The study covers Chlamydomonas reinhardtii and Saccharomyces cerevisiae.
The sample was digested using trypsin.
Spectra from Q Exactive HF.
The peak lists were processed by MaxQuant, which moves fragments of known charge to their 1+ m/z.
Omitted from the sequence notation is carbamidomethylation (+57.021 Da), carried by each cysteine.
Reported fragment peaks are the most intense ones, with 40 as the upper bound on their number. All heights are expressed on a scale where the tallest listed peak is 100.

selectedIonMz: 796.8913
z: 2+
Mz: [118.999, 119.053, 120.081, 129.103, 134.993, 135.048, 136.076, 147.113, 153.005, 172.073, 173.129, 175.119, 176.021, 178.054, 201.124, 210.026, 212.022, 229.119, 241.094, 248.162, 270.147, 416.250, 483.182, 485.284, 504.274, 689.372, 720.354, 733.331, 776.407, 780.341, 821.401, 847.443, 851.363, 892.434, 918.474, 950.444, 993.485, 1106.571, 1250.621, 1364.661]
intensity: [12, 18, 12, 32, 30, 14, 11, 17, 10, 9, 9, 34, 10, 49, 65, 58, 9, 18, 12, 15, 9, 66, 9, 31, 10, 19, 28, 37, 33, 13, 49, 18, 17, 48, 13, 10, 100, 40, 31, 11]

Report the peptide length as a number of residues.
It contains 15 residues.

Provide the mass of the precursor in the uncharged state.
1591.768 Da, the result of (m/z minus 1.00728) times 2.

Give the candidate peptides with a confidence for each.
DINGSLTATSESLER
Confidence: 0.99

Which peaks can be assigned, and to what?
y_9 (993.485), a_2 (201.124), y_7 (821.401), y_8 (892.434), y_10 (1106.571), y_1 (175.119), y_12 (1250.621), y_6 (720.354), b_2 (229.119), y_13 (1364.661), y_4 (504.274), int(NG) (172.073)

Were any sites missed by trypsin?
No site was missed.